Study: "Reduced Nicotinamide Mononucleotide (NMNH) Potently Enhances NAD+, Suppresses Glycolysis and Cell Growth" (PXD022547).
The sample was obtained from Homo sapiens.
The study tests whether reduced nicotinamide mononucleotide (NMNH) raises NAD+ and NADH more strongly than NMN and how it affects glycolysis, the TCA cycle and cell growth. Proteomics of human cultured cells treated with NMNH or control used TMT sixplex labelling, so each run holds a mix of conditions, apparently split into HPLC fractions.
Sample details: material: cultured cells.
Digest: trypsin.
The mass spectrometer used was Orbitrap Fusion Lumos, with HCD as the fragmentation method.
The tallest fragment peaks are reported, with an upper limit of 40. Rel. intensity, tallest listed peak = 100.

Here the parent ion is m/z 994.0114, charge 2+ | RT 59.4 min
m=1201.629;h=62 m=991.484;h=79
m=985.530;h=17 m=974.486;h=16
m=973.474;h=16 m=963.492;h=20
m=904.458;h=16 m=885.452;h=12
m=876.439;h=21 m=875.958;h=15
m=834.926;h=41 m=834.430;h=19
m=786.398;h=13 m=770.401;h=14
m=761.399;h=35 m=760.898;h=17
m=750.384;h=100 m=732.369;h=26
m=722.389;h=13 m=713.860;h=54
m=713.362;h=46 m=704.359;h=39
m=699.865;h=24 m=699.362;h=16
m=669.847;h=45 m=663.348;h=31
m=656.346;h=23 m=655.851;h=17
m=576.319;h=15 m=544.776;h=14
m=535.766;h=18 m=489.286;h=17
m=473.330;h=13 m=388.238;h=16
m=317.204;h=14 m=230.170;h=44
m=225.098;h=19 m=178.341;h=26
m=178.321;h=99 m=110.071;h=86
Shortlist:
1. (tmt)-SATSSSPGSPLHSLETSL (65%)
2. (tmt)-SATSSSPGSPIHSLETSL (35%)
Neutral mass: 1986.008 Da
Fragment matches, assuming the first: 786.398 y7; 317.204 b1; 388.238 b2; 489.286 b3; 576.319 b4; 663.348 b5; 750.384 b6; 904.458 b8; 991.484 b9; 1201.629 b11; 669.847 b12^2; 713.362 b13^2; 834.430 b15^2; 732.369 b6-H2O; 973.474 b9-H2O; 704.359 b13-H2O^2; 760.898 b14-H2O^2; 722.389 a6; 963.492 a9; 225.098 internal HS; 110.071 imm(H); 230.170 whole tag; 713.860 b13^2 13C; 974.486 b9-H2O 13C